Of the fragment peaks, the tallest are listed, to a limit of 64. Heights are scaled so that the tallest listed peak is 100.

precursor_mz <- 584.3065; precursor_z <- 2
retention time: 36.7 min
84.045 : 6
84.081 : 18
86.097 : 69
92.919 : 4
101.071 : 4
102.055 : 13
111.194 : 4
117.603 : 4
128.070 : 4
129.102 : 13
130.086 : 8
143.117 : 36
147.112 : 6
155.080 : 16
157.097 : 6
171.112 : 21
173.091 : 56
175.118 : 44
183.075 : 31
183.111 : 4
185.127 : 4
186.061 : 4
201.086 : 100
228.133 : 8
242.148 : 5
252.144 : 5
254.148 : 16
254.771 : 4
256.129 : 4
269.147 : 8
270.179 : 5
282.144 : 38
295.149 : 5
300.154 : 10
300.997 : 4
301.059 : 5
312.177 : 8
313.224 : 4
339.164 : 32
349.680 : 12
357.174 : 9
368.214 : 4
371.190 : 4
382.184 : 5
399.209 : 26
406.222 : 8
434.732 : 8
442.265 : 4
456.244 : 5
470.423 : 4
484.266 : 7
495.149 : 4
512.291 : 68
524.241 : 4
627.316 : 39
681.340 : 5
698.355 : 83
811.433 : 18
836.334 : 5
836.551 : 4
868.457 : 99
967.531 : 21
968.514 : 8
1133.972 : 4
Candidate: EAVGLADLSHR
Conf.: 99%
Elemental formula: C49H82N16O17; Calculated mass: 1166.6044 Da; Error: -5.1 ppm; Matched intensity: 84%; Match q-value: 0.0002; Species: Nitrospira moscoviensis; Observed mass: 1166.598 Da; Residues whose order the peaks leave open: E1-A2
Peaks accounted for: {"immonium E-H2O": 84.05, "immonium L/I": 86.10, "a1+": 102.06, "int VG-CO": 129.10, "int AV-CO": 143.12, "int VG": 157.10, "int AV": 171.11, "a2+": 173.09, "y1+": 175.12, "b2-H2O+": 183.08, "int LA": 185.13, "b2+": 201.09, "int AVG": 228.13, "int GLA": 242.15, "int VGL": 270.18, "b3-H2O+": 282.14, "y2-NH3+": 295.15, "b3+": 300.15, "y2+": 312.18, "b4-H2O+": 339.16, "y6++": 349.68, "b4+": 357.17, "y3-NH3+": 382.18, "y3+": 399.21, "y7++": 406.22, "y8++": 434.73, "y9++": 484.27, "y4+": 512.29, "y5+": 627.32, "y6+": 698.36, "y7+": 811.43, "y8+": 868.46, "y9+": 967.53}

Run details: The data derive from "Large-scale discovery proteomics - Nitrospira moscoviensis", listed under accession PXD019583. The sample originates from Nitrospira moscoviensis. Sample conditions: run type: fraction series; strain: M-1; genome: NZ_CP011801.1; material: cells; medium: NOB mineral salts medium with nitrite; setting: membrane bioreactor, steady state; extract: soluble protein fraction, high pH reversed-phase fractionated; fraction: high pH fraction 2. Enzymatic digestion was performed using trypsin. MS instrument: Q Exactive.